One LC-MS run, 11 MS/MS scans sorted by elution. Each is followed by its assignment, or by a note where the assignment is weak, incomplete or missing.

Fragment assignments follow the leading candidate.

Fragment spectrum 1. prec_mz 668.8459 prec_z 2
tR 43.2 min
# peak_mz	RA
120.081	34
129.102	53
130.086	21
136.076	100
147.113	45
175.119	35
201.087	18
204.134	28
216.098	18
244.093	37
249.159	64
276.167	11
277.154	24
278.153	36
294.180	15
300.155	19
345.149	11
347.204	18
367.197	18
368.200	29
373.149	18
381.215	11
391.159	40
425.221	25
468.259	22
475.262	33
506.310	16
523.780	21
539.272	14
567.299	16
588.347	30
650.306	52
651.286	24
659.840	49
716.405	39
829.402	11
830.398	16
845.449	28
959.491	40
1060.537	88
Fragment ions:
  136.08 imm. Y
  175.12 y(1)
  216.10 internal-TN
  244.09 internal-NE
  249.16 a(2)
  276.17 y(2)
  277.15 b(2)
  347.20 y(3)
  475.26 y(4)
  588.35 y(5)
  659.84 precursor-H2O++
  716.41 y(6)
  845.45 y(7)
  959.49 y(8)
  1060.54 y(9)
Proposed peptides:
1. YLTNEQIQATR (very high)
Elemental formula: C57H93N17O20
Monoisotopic mass: 1335.6783 Da
Error: -0.8 ppm
Backbone bonds with an ion: 9 of 10

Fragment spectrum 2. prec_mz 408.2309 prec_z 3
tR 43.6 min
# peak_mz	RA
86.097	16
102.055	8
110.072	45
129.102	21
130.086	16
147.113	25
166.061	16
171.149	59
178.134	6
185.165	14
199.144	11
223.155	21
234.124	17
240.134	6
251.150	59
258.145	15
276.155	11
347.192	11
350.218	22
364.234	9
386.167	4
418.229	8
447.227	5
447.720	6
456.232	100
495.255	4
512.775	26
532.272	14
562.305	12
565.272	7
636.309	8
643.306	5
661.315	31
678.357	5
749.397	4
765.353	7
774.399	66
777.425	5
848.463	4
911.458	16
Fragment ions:
  86.10 imm. L/I
  102.06 imm. E
  110.07 imm. H
  129.10 y(1)-H2O
  130.09 y(1)-NH3
  147.11 y(1)
  171.15 a(2)
  199.14 b(2)
  223.16 internal-LH-CO
  251.15 internal-LH
  258.15 y(2)-H2O
  276.16 y(2)
  347.19 y(3)
  350.22 internal-VLH
  364.23 internal-LHL
  386.17 internal-ENAA
  418.23 y(4)
  447.23 y(8)-H2O++
  447.72 y(8)-NH3++
  456.23 y(8)++
  512.78 y(9)++
  532.27 y(5)
  562.31 y(10)++
  643.31 y(6)-H2O
  661.32 y(6)
  774.40 y(7)
  911.46 y(8)
Proposed peptides:
1. VVLHLENAAEK (very high)
Elemental formula: C54H91N15O17
Monoisotopic mass: 1221.6717 Da
Error: -0.7 ppm
Backbone bonds with an ion: 10 of 10

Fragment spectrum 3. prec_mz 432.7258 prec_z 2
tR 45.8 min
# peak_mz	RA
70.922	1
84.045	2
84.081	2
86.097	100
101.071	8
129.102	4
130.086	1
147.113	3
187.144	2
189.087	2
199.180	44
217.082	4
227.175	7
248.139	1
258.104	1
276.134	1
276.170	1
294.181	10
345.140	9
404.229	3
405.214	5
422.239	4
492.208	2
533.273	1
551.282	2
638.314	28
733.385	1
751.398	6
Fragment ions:
  84.05 imm. E-H2O
  84.08 imm. K-NH3
  86.10 imm. L/I
  129.10 y(1)-H2O
  130.09 y(1)-NH3
  147.11 y(1)
  189.09 b(2)
Proposed peptides:
1. TSWTIEK (moderate)
Probably mixed in: LLSEQFK (2+, m/z 432.74): b(2) 227.18, y(2) 294.18, y(3) 422.24, y(4) 551.28, y(5) 638.31, y(6) 751.40

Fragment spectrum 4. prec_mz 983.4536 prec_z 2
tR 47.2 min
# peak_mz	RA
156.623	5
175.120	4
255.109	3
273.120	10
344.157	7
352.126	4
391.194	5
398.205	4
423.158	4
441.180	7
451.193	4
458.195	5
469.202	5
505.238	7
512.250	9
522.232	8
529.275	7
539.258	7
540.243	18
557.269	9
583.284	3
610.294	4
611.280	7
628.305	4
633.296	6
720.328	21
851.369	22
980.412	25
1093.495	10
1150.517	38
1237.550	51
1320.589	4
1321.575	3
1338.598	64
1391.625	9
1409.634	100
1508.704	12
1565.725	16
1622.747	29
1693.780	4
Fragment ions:
  175.12 y(1)
  255.11 b(3)-H2O
  273.12 b(3)
  344.16 b(4)
  391.19 y(3)
  458.20 b(6)
  505.24 y(4)
  529.28 a(7)
  539.26 b(7)-H2O
  540.24 b(7)-NH3
  557.27 b(7)
  610.29 b(8)-H2O
  611.28 b(8)-NH3
  628.31 b(8)
  633.30 y(5)
  720.33 y(6)
  851.37 y(7)
  980.41 y(8)
  1093.50 y(9)
  1150.52 y(10)
  1237.55 y(11)
  1320.59 y(12)-H2O
  1321.58 y(12)-NH3
  1338.60 y(12)
  1391.63 y(13)-H2O
  1409.63 y(13)
  1508.70 y(14)
  1565.73 y(15)
  1622.75 y(16)
  1693.78 y(17)
Proposed peptides:
1. ASNAGGVATSGLEMSQNSER (very high)
Elemental formula: C76H128N26O33S
Monoisotopic mass: 1964.8858 Da
Error: +3.5 ppm
Backbone bonds with an ion: 16 of 19

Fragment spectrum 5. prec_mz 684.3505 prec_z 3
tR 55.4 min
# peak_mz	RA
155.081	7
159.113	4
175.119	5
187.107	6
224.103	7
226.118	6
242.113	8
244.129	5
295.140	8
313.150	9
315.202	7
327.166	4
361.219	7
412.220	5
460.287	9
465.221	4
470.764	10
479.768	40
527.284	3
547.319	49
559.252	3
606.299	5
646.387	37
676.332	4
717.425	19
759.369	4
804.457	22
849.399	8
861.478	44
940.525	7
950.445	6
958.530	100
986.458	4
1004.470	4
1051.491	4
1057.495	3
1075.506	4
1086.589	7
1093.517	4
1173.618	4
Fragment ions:
  155.08 internal-PG
  159.11 a(2)
  175.12 y(1)
  187.11 b(2)
  224.10 internal-PGS-H2O
  226.12 b(3)-H2O
  242.11 internal-PGS
  244.13 b(3)
  313.15 internal-SGAP
  361.22 y(3)
  412.22 internal-PGSAV
  460.29 y(4)
  470.76 y(10)-H2O++
  479.77 y(10)++
  527.28 b(6)-H2O
  547.32 y(5)
  646.39 y(6)
  676.33 b(7)
  717.43 y(7)
  759.37 b(8)-H2O
  804.46 y(8)
  861.48 y(9)
  940.53 y(10)-H2O
  958.53 y(10)
  1004.47 b(11)-H2O
  1075.51 b(12)-H2O
  1086.59 y(12)
  1093.52 b(12)
  1173.62 y(13)
Proposed peptides:
1. VSGVTTMTTSGAPGSAVSVSVR (very high)
Elemental formula: C84H147N25O32S
Monoisotopic mass: 2050.0365 Da
Error: -3.3 ppm
Backbone bonds with an ion: 14 of 21

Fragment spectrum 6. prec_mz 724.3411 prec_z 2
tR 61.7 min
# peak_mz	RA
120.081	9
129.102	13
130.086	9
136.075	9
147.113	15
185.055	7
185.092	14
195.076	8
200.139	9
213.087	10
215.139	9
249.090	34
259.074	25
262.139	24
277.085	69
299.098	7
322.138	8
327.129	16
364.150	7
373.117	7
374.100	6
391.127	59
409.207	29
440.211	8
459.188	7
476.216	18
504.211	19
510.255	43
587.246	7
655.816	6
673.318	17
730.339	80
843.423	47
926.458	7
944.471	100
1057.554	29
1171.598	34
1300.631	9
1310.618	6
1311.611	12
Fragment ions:
  120.08 imm. F
  129.10 y(1)-H2O
  130.09 y(1)-NH3
  136.08 imm. Y
  147.11 y(1)
  213.09 b(2)-CH4SO
  215.14 internal-IT
  249.09 a(2)
  259.07 b(2)-H2O
  262.14 y(2)
  277.09 b(2)
  322.14 internal-GYT
  327.13 b(3)-CH4SO
  364.15 internal-TFD
  373.12 b(3)-H2O
  374.10 b(3)-NH3
  391.13 b(3)
  409.21 y(3)
  440.21 b(4)-CH4SO
  476.22 a(4)
  504.21 b(4)
  510.26 y(4)
  587.25 b(5)-H2O
  673.32 y(5)
  730.34 y(6)
  843.42 y(7)
  926.46 y(8)-H2O
  944.47 y(8)
  1057.55 y(9)
  1171.60 y(10)
  1300.63 y(11)
Proposed peptides:
1. M[Oxidation]ENITLGYTFDK (very high)
Elemental formula: C64H98N14O22S
Monoisotopic mass: 1446.6701 Da
Error: -1.7 ppm
Backbone bonds with an ion: 11 of 11

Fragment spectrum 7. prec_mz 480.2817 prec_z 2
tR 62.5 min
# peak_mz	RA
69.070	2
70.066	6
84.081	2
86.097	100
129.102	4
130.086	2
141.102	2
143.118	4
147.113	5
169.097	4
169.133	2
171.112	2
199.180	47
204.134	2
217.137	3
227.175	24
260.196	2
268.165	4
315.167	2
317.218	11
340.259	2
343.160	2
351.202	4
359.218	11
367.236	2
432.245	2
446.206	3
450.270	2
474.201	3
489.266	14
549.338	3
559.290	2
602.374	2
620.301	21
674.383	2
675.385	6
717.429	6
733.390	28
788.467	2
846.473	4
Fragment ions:
  84.08 imm. K-NH3
  86.10 imm. L/I
  129.10 y(1)-H2O
  130.09 y(1)-NH3
  143.12 internal-GL-CO
  147.11 y(1)
  171.11 internal-GL
  199.18 a(2)
  227.18 b(2)
  260.20 y(2)
  317.22 y(3)
  340.26 b(3)
  343.16 internal-GDGL
  432.25 y(4)
  489.27 y(5)
  620.30 y(6)
  733.39 y(7)
  846.47 y(8)
Proposed peptides:
1. LLIMGDGLK (very high)
Elemental formula: C43H78N10O12S
Monoisotopic mass: 958.5521 Da
Error: -3.4 ppm
Backbone bonds with an ion: 8 of 8
Probably mixed in: AGIPAVVFGK (2+, m/z 479.79): y(2) 204.13, y(3) 351.20, y(4) 450.27, y(5) 549.34, y(7) 717.43

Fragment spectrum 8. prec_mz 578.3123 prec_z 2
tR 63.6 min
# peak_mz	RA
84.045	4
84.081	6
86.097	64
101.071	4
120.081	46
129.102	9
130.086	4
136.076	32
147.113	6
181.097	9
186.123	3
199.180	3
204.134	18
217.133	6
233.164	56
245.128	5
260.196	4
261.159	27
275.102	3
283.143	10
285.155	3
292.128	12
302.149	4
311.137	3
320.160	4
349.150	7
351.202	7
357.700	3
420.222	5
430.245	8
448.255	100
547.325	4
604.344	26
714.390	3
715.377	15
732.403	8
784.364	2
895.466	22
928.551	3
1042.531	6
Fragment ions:
  84.05 imm. Q-NH3
  84.08 imm. K-NH3
  86.10 imm. L/I
  101.07 imm. Q
  120.08 imm. F
  129.10 y(1)-H2O
  130.09 y(1)-NH3
  136.08 imm. Y
  147.11 y(1)
  186.12 y(2)-H2O
  204.13 y(2)
  217.13 internal-PF-CO
  233.16 a(2)
  245.13 internal-PF
  261.16 b(2)
  283.14 internal-FY-CO
  285.16 internal-QGV
  292.13 internal-YQ
  302.15 internal-PFG
  311.14 internal-FY
  349.15 internal-YQG
  351.20 y(3)
  430.25 y(4)-H2O
  448.26 y(4)
  547.33 y(5)
  604.34 y(6)
  715.38 y(7)-NH3
  732.40 y(7)
  895.47 y(8)
  1042.53 y(9)
Proposed peptides:
1. IFYQGVPFGK (very high)
Elemental formula: C58H82N12O13
Monoisotopic mass: 1154.6124 Da
Error: -2.1 ppm
Backbone bonds with an ion: 9 of 9

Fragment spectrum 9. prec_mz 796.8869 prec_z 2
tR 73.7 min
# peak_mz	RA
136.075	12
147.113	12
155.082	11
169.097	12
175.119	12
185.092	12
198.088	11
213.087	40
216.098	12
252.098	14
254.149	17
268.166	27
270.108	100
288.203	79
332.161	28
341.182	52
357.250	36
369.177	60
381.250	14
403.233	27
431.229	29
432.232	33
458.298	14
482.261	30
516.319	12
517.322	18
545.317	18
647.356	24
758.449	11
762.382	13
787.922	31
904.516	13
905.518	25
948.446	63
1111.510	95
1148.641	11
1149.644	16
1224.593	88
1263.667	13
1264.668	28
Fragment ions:
  136.08 imm. Y
  155.08 internal-PG
  175.12 y(1)
  185.09 a(2)
  213.09 b(2)
  252.10 b(3)-H2O
  254.15 internal-PGV
  270.11 b(3)
  288.20 y(2)
  341.18 a(4)
  369.18 b(4)
  403.23 y(3)
  482.26 b(5)
  647.36 y(5)
  762.38 y(6)
  948.45 y(8)
  1111.51 y(9)
  1224.59 y(10)
Proposed peptides:
1. DPGVIYGEDLMDIR (very high)
Elemental formula: C69H109N17O24S
Monoisotopic mass: 1591.7552 Da
Error: +2.5 ppm
Backbone bonds with an ion: 10 of 13

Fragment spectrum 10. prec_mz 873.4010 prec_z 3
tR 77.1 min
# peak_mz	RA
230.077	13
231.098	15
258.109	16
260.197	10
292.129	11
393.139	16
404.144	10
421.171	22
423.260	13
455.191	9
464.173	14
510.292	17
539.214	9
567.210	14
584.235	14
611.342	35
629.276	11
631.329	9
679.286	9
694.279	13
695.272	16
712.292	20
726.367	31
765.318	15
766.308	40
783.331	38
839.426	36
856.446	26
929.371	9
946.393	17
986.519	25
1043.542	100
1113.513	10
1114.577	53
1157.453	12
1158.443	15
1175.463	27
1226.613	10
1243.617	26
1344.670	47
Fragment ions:
  230.08 internal-ND
  231.10 internal-TE
  258.11 b(2)
  260.20 y(2)
  292.13 internal-YQ
  393.14 internal-YND
  404.14 b(3)-NH3
  421.17 b(3)
  423.26 y(3)
  455.19 internal-YYQ
  510.29 y(4)
  567.21 b(4)-NH3
  584.24 b(4)
  611.34 y(5)
  694.28 b(5)-H2O
  695.27 b(5)-NH3
  712.29 b(5)
  726.37 y(6)
  765.32 b(6)-H2O
  766.31 b(6)-NH3
  783.33 b(6)
  929.37 b(7)-NH3
  946.39 b(7)
  986.52 y(8)
  1043.54 y(9)
  1114.58 y(10)
  1157.45 b(9)-H2O
  1158.44 b(9)-NH3
  1175.46 b(9)
  1243.62 y(11)
  1344.67 y(12)
Proposed peptides:
1. QEYYQAYNDVTEAGIFDTSYLK (very high)
Elemental formula: C119H168N26O41
Monoisotopic mass: 2617.1860 Da
Error: -1.9 ppm
Backbone bonds with an ion: 17 of 21

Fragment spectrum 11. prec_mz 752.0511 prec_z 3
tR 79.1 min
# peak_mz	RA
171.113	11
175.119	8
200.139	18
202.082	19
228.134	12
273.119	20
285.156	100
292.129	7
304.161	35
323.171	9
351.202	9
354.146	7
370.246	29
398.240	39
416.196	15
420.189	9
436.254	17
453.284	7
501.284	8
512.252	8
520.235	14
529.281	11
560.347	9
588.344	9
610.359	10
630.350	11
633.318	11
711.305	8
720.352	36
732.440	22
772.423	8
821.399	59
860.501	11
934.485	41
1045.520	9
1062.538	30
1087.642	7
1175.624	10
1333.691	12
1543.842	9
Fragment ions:
  171.11 internal-LG
  175.12 y(1)
  202.08 b(2)
  273.12 b(3)
  292.13 internal-YQ
  304.16 y(2)
  420.19 b(4)
  520.24 y(4)
  610.36 internal-PLGTLQ
  633.32 y(5)
  711.31 b(6)
  720.35 y(6)
  772.42 y(14)++
  821.40 y(7)
  934.49 y(8)
  1045.52 y(9)-NH3
  1062.54 y(9)
  1175.62 y(10)
  1333.69 y(12)
  1543.84 y(14)
Proposed peptides:
1. NSAFYQPLGTLQLTSLTDER (very high)
Elemental formula: C99H156N26O34
Monoisotopic mass: 2253.1277 Da
Error: +1.7 ppm
Backbone bonds with an ion: 14 of 19

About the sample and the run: Taxon: Segatella baroniae B14. The sample: strain: B14; material: cells; medium: M2-B. Enzyme used for proteolysis: trypsin. The measurements used Q Exactive HF as the mass spectrometer and HCD for fragmentation.